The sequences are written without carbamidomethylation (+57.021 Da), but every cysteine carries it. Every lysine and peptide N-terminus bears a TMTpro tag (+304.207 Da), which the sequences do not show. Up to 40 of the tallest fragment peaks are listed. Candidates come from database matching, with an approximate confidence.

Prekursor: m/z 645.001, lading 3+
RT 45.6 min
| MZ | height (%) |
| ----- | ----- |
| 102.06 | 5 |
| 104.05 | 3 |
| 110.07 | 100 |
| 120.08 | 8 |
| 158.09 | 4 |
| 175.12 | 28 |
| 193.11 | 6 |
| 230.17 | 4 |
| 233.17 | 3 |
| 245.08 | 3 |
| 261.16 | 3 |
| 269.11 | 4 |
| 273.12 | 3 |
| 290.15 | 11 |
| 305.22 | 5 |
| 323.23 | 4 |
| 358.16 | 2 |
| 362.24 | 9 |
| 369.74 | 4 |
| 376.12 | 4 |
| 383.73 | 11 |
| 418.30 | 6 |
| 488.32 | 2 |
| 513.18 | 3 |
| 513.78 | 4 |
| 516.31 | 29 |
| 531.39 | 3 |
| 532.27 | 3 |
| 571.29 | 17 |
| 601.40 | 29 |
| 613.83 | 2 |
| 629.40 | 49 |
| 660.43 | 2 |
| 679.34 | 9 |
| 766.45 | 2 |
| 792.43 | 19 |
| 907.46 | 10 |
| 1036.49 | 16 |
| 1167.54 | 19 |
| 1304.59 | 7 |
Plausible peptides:
1. GPGIHMEDIFLEDR, confident, 99%
PTMs: only the fixed ones
Share of listed intensity explained: 93%
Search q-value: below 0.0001
Source protein: RIMS-binding protein 2 (Rimbp2, A0A571BDA2)
Neutral mass: 1931.981 Da
Peak identities: 110.07 Imm-H, 629.40 b4, 601.40 a4, 516.31 b3, 175.12 y1, 1167.54 y9, 792.43 y6, 571.29 b8++, 1036.49 y8, 383.73 b5++, 290.15 y2, 907.46 y7, 679.34 y5, 362.24 b1, 120.08 Imm-F, 1304.59 y10, 305.22 cleaved tag, 102.06 Imm-E, 376.12 internal MED, 269.11 internal HM, 158.09 y1-NH3, 513.78 b7++, 104.05 Imm-M, 261.16 internal IF, 273.12 y2-NH3, 513.18 internal HMED, 532.27 y4, 245.08 internal ED, 233.17 internal IF-CO, 358.16 internal EDI, 488.32 a3

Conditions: Organism(s): Mus musculus. enzyme=trypsin. Acquisition instrument: Orbitrap Fusion Lumos.